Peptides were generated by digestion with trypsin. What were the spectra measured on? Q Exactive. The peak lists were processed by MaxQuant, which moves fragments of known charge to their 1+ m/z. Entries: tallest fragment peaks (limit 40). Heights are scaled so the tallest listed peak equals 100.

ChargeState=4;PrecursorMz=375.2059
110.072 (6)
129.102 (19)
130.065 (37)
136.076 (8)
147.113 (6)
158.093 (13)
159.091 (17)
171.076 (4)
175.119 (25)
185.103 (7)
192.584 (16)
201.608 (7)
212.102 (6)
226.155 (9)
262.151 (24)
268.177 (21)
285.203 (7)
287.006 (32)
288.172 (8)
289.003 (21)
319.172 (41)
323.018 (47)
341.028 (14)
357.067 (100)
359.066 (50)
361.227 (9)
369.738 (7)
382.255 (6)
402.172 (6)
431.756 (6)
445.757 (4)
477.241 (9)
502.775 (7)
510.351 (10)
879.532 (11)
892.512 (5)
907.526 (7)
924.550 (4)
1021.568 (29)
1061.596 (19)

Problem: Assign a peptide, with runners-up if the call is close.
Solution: KRPKPGGWNTGGSR
ID confidence: very strong
Could also be: nothing close

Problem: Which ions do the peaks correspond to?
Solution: 319.172 [y3], 1021.568 [b9], 175.119 [y1], 262.151 [y2], 268.177 [b2-NH3], 159.091 [W immonium], 158.093 [y1-NH3], 879.532 [a8], 510.351 [b4], 361.227 [b7^2+], 477.241 [y5], 907.526 [b8], 285.203 [b2], 502.775 [b9-NH3^2+], 212.102 [internal PGG], 382.255 [b3], 445.757 [b8-NH3^2+]

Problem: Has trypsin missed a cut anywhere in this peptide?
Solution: It contains 1, located after K1.

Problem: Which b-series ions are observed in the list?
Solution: b2, b3, b4, b7, b8 and b9.

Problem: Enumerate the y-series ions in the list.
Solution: y1, y2, y3 and y5.

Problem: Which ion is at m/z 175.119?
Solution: mz=175.119; ion=y1; description=the last residue (R), charge 1+